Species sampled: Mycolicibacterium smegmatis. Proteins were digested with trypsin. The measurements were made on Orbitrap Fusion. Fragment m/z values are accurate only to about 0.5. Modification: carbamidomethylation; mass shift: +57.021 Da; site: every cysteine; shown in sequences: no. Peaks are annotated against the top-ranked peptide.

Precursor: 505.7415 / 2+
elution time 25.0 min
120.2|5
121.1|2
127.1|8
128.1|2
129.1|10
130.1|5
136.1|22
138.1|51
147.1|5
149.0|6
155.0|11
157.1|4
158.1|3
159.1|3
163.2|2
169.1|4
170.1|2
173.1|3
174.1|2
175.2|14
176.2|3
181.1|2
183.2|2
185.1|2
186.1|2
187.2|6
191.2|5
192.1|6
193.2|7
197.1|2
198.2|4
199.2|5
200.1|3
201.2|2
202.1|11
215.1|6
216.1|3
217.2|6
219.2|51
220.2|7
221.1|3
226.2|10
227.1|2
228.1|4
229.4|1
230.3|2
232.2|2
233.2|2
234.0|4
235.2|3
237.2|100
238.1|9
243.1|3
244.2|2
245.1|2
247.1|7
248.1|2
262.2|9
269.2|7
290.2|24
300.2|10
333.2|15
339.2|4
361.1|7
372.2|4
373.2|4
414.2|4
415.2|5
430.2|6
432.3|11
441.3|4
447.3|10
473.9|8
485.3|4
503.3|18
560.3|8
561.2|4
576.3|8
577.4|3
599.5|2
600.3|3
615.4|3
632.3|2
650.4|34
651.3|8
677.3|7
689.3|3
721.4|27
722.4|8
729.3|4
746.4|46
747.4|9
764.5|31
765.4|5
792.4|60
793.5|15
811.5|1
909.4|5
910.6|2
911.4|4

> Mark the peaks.
imm(F) = 120.2, y1-H2O = 157.1, y1 = 175.2, a2 = 191.2, b2-NH3 = 202.1, b2 = 219.2, a3 = 262.2, b3 = 290.2, a4 = 333.2, y4-NH3 = 415.2, y4 = 432.3, y5-H2O = 485.3, y5 = 503.3, y6 = 650.4, y6 isotope = 651.3, b8-H2O = 689.3, y7 = 721.4, y7 isotope = 722.4, y8 = 792.4, y8 isotope = 793.5

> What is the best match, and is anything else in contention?
AM(ox)AAFAGAER, confident, 99%